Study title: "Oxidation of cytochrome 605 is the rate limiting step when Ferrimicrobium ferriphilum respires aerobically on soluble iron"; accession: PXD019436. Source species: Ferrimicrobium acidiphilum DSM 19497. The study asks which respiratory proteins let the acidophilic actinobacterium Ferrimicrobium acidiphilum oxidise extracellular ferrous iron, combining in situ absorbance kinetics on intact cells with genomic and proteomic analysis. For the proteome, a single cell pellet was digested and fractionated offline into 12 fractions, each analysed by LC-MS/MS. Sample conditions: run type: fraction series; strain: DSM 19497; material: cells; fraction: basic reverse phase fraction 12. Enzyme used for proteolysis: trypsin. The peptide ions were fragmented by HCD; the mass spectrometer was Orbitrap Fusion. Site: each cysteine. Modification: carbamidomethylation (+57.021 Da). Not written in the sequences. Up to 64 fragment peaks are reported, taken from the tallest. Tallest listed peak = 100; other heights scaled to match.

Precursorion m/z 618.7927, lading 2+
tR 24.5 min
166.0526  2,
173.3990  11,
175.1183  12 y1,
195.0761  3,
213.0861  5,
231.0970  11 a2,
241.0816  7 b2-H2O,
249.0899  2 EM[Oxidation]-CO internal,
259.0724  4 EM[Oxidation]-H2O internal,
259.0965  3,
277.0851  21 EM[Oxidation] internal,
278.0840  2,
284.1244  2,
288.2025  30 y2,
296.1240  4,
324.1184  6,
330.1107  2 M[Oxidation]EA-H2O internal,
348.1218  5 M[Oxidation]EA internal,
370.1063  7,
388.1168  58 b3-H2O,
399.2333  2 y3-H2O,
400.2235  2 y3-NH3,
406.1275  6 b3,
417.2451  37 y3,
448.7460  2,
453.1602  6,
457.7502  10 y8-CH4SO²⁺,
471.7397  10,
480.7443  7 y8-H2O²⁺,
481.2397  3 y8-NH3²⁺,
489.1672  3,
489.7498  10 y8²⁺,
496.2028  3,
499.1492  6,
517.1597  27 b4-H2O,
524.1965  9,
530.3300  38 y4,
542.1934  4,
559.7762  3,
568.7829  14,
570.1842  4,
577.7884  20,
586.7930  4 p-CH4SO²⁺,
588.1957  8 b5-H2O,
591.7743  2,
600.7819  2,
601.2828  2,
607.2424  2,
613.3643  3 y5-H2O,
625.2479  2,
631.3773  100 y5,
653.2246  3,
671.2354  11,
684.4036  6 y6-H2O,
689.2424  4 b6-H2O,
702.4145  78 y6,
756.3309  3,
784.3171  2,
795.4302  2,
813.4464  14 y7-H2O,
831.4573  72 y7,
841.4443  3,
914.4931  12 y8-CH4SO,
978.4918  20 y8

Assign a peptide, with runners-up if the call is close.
{"EEM[Oxidation]EATIELR": "secure"}

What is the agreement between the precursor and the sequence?
Using the theoretical m/z of 618.7925, one obtains an error of +0.4 ppm.

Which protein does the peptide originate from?
50S ribosomal protein L25 (rplY, A0A0D8FUX0), residues 98 to 107.